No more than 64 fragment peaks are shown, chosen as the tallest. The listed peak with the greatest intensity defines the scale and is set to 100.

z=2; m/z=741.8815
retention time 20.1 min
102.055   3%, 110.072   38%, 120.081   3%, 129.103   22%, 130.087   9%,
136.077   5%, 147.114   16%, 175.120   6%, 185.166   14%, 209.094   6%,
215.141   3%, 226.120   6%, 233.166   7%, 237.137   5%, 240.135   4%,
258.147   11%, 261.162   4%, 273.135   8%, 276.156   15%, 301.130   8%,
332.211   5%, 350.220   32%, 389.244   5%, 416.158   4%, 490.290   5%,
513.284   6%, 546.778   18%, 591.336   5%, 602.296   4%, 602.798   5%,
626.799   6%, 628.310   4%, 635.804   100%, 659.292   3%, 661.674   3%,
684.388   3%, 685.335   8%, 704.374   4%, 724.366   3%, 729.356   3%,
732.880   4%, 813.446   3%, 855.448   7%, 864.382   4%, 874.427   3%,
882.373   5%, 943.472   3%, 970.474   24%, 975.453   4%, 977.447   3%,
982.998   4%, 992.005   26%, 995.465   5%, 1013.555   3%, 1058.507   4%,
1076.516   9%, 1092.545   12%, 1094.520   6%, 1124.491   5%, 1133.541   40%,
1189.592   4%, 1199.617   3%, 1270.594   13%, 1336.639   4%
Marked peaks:
147.11	y1 +K
276.16	y2 +E
389.24	y3 +I
490.29	y4 +T
591.34	y5 +T
855.45	y7 +TY
970.47	y8 +D
1133.54	y9 +Y
1270.59	y10 +H
635.80	y10++
685.34	y11++ +V
350.22	b3 +LVH
513.28	b4 +Y
628.31	b5 +D
729.36	b6 +T
1094.52	b9 +YTT
1336.64	b11 +IE
129.10	y1-H2O
130.09	y1-NH3
258.15	y2-H2O
626.80	y10-H2O++
332.21	b3-H2O
975.45	b8-H2O
1076.52	b9-H2O
1189.59	b10-H2O
185.17	a2
732.88	precursor-H2O++
215.14	TI internal
237.14	VH internal
273.14	HY-CO internal
301.13	HY internal
416.16	HYD internal
102.06	Imm-E
110.07	Imm-H
136.08	Imm-Y
Call: LVHYDTYTTIEK - very high, 99%
Calculated monoisotopic mass: 1481.7402 Da; Mass error: +5.6 ppm; Share of listed intensity explained: 73%; Precursor neutral mass: 1481.748 Da; Order taken from the database: none

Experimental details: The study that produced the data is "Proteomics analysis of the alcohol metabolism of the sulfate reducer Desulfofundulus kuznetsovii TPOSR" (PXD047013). Sample origin: Desulfofundulus sp. TPOSR. Experimental condition: strain: TPOSR (DSM 110707); genome: GCF_011393055.1; material: cells; treatment: lactate (20 mM) as electron donor; time: mid-exponential phase. Proteolysis: trypsin. The spectra come from Orbitrap Exploris 480, and fragmentation was by HCD.